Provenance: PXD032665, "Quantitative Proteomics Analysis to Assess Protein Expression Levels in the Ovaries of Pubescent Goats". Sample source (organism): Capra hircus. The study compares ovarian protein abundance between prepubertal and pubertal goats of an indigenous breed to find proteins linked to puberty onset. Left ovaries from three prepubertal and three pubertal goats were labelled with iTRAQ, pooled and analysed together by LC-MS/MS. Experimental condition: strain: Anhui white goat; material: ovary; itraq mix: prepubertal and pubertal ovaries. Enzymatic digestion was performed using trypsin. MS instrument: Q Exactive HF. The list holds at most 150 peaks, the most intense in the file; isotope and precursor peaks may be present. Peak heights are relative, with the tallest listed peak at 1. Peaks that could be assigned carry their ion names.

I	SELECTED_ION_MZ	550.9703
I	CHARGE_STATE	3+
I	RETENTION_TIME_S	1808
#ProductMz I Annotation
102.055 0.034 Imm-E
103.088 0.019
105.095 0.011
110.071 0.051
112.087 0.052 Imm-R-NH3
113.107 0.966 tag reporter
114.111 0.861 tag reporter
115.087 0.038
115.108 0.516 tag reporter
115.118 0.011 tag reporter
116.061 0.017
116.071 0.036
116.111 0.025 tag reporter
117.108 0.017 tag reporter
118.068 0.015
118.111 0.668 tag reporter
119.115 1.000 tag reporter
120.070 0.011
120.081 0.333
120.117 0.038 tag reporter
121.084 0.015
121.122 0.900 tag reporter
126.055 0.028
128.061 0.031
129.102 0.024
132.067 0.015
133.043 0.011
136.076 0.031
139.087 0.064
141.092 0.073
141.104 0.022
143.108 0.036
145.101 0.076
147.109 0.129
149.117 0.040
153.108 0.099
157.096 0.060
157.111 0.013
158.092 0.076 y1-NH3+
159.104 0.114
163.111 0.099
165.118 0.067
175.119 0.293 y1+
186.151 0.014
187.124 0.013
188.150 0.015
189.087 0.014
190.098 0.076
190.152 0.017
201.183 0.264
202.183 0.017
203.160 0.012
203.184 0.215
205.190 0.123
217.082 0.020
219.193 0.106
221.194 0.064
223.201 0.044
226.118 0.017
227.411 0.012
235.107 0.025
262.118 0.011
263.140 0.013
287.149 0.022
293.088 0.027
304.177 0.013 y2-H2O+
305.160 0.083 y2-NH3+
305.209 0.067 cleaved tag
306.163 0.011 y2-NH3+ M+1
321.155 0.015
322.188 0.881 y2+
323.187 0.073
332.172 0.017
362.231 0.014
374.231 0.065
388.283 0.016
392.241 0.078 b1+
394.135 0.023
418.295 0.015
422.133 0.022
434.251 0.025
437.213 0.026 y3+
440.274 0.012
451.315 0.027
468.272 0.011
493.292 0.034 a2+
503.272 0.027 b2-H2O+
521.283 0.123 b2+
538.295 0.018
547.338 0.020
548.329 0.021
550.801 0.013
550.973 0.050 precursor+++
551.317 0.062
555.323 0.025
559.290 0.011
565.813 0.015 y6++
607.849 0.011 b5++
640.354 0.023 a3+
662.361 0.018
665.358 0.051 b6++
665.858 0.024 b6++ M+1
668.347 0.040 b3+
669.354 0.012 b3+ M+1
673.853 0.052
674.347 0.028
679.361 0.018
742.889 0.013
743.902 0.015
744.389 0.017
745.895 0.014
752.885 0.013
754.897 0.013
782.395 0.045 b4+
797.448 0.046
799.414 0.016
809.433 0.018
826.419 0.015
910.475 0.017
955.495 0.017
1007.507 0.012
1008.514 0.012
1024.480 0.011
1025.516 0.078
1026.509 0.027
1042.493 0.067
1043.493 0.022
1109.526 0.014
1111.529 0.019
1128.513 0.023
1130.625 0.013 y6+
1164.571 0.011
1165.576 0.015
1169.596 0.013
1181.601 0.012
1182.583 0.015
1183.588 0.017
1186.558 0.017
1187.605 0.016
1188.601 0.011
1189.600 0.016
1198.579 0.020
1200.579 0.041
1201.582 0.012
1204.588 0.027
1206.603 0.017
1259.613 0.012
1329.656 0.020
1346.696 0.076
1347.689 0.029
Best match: [iTRAQ8plex]-SEFNK[iTRAQ8plex]DFR
ID confidence: 99%
Formula: C60[13C]14H115N19[15N]2O21
Precursor mass error: -5.8 ppm
Matched intensity: 63%
Bond coverage: 7 of 7
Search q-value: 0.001
From protein: CD63 antigen (CD63, A0A8C2N8C5)
Location: 113-120
Taxon: Capra hircus
Order not fixed by the main ion series: none